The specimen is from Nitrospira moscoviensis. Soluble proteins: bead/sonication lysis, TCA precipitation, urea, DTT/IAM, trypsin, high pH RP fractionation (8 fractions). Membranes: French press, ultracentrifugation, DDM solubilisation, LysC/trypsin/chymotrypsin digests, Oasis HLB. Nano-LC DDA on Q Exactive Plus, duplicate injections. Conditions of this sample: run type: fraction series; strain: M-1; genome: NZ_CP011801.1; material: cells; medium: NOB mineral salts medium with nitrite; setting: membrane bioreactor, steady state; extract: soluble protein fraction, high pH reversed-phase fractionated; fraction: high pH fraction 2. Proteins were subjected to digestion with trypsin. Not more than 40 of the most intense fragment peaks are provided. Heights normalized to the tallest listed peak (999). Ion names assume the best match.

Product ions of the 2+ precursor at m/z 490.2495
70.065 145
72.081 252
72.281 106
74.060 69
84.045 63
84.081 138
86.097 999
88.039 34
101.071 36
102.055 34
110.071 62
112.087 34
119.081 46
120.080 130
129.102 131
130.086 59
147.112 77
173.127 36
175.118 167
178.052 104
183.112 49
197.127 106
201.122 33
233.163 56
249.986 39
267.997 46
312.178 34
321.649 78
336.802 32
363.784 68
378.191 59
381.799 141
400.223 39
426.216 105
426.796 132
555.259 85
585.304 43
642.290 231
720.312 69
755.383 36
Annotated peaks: 175.118 = y1+ +R | 312.178 = y2+ +H | 426.216 = y3+ +N | 555.259 = y4+ +E | 642.290 = y5+ +S | 321.649 = y5++ | 378.191 = y6++ +L | 84.045 = a1+ | 197.127 = a2+ | 173.127 = internal LS-CO | 183.112 = internal LS-H2O | 201.122 = internal LS | 86.097 = imm. L/I | 101.071 = imm. Q | 102.055 = imm. E | 110.071 = imm. H | 112.087 = imm. R-NH3
Proposed peptides:
- [Gln->pyro-Glu]-QLLSENHR	firm, 99%
Modifications: cyclisation to pyroglutamate on the N-terminus
Theoretical neutral mass: 978.4883 Da
Precursor error: -3.9 ppm
Share of listed intensity explained: 53%
Cleavages seen: 6 of 7
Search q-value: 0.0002
Protein match: Type I restriction enzyme endonuclease subunit (NITMOv2_1464, A0A0K2GA96)
Protein positions: 366-373
Organism: Nitrospira moscoviensis